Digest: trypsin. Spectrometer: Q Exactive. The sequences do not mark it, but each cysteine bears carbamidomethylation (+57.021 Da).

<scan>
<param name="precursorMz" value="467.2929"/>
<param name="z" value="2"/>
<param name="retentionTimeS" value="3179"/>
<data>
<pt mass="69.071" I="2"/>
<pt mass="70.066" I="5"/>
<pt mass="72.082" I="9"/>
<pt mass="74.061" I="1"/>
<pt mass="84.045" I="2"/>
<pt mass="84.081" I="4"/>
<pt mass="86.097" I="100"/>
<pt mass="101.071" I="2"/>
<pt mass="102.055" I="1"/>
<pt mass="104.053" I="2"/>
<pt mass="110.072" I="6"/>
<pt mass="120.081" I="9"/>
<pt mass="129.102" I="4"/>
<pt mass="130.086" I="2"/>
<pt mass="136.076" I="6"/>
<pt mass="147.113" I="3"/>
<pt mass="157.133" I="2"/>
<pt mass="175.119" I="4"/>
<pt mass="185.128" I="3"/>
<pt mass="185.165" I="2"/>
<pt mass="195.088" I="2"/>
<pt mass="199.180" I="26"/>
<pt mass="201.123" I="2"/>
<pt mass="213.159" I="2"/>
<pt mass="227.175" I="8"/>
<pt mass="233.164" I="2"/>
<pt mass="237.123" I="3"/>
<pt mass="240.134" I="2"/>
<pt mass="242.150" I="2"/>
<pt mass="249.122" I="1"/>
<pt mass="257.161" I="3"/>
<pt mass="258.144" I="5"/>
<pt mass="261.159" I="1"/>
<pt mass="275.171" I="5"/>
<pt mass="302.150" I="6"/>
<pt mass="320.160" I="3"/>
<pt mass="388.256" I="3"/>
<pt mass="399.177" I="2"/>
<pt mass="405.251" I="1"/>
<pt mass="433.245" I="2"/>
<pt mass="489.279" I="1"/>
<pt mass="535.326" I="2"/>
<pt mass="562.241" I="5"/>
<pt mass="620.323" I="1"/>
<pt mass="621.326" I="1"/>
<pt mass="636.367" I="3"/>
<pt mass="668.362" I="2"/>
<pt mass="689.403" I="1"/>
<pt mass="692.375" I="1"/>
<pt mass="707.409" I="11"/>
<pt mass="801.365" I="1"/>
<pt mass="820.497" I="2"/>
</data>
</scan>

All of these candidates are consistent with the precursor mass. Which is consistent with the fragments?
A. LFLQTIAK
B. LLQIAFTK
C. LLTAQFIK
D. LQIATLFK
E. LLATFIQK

Chosen: E (LLATFIQK). In terms of matched b and y ions, the counts are 3 for A, 4 for B, 5 for C, 3 for D and 8 for E.

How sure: confident, 99%
Peaks accounted for:
86.097	Imm-L/I
199.180	a2
707.409	y6
120.081	Imm-F
227.175	b2
302.150	internal ATF-H2O
275.171	y2
258.144	y2-NH3
129.102	y1-H2O
84.081	Imm-K-NH3
147.113	y1
320.160	internal ATF
257.161	y2-H2O
636.367	y5
185.128	internal LA
388.256	y3
433.245	internal LATF
820.497	y7
84.045	Imm-Q-NH3
101.071	Imm-Q
157.133	internal LA-CO
130.086	y1-NH3
233.164	internal FI-CO
242.150	internal IQ
535.326	y4
249.122	internal TF
261.159	internal FI
689.403	y6-H2O
74.061	Imm-T